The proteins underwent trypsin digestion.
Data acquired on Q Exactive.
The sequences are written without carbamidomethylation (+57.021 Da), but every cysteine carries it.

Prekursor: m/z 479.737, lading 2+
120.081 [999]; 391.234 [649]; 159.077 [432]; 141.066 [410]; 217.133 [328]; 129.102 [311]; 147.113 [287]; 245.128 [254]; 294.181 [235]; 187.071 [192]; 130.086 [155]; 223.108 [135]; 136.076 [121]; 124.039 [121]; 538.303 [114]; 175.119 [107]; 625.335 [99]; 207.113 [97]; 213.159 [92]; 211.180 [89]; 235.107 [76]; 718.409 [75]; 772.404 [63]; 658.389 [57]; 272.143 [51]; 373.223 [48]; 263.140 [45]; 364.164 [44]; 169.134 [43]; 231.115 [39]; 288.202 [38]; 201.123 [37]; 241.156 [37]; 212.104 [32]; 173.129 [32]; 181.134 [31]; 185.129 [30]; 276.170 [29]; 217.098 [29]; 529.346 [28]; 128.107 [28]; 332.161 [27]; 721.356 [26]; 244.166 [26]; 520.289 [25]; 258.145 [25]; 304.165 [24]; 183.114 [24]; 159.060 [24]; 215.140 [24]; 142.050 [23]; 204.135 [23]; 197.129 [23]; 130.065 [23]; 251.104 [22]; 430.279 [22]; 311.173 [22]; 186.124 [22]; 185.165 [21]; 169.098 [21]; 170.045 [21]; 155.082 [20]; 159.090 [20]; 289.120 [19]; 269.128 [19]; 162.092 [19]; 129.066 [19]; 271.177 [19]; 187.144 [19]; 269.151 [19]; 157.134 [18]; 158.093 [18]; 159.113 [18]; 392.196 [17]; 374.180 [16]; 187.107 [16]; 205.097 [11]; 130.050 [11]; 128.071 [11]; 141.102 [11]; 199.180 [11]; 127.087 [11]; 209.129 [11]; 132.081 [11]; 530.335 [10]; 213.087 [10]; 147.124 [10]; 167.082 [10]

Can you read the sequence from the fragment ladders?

Given a precursor m/z of 479.737 and a charge of 2+, the neutral mass equals 957.459 Da.

The y ions, taken from the C-terminus, build up from water plus a proton (19.018):
y1 147.113: +128.095 = K
y2 294.181: +147.068 = F
y3 391.234: +97.053 = P
y4 538.303: +147.069 = F
y5 625.335: +87.032 = S
y6 772.404: +147.069 = F
Delta mass, final y ion to intact peptide (MH+): 186.06 = a gap, perhaps W, or A + D, or E + G

Reading, N- to C-terminus: [186.06 Da]FSFPFK (unresolved stretches are given as masses).

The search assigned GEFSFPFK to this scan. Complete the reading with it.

GE weighs 186.064, for the gap of 186.06.
The whole peptide comes to 957.460 Da, against 957.459 measured.

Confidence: 99%
Peak labels: 147.113 [y1], 294.181 [y2], 391.234 [y3], 538.303 [y4], 625.335 [y5], 772.404 [y6], 187.071 [b2], 129.102 [y1-H2O], 130.086 [y1-NH3], 276.170 [y2-H2O], 373.223 [y3-H2O], 520.289 [y4-H2O], 304.165 [y5-H2O²⁺], 159.077 [a2], 207.113 [FS-CO internal], 217.098 [FS-H2O internal], 217.133 [FP-CO internal], 235.107 [FS internal], 245.128 [FP internal], 332.161 [SFP internal], 392.196 [FPF internal], 120.081 [imm F]